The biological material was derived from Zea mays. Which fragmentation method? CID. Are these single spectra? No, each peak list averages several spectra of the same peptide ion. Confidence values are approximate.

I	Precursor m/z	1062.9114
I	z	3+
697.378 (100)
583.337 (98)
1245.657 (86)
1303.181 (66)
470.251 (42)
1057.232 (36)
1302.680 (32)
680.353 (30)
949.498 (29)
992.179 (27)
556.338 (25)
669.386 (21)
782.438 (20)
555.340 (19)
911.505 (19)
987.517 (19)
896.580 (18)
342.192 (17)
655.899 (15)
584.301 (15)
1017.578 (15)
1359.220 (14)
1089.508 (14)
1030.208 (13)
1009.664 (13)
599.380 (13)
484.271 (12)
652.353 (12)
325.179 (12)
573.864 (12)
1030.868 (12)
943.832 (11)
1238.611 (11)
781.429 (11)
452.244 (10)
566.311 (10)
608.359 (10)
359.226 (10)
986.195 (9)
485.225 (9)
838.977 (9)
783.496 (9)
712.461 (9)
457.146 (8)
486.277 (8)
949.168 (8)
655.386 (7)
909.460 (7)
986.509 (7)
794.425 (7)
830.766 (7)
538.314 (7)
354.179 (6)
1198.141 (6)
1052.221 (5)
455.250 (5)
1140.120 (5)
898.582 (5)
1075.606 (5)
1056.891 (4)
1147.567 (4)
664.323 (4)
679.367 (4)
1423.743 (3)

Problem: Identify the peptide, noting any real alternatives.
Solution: VLEQLNPDEDLVFIHDYHLLALPTILR
Match confidence: very strong, 99%

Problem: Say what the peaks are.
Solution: b6+ at 697.378, b5+ at 583.337, y21++ at 1245.657, y22++ 13C at 1303.181, b4+ at 470.251, parent-NH3+++ at 1057.232, y22++ at 1302.680, b6-NH3+ at 680.353, y25+++ at 992.179, a6+ at 669.386, a5+ at 555.340, y15++ at 911.505, y8+ at 896.580, b3+ at 342.192, y17++ at 1017.578, y23++ at 1359.220, b18++ at 1089.508, y9+ at 1009.664, y5+ at 599.380, int(LEQL) at 484.271, int(LNP) at 325.179, y10++ at 573.864, y13++ at 781.429, b4-H2O+ at 452.244, b5-NH3+ at 566.311, int(EQLN) at 485.225, y7+ at 783.496, y6+ at 712.461, int(PDED) at 457.146, y24+++ at 949.168, y11++ at 655.386, b8+ at 909.460, b7+ at 794.425, parent-H2O+++ at 1056.891, b6-H2O+ at 679.367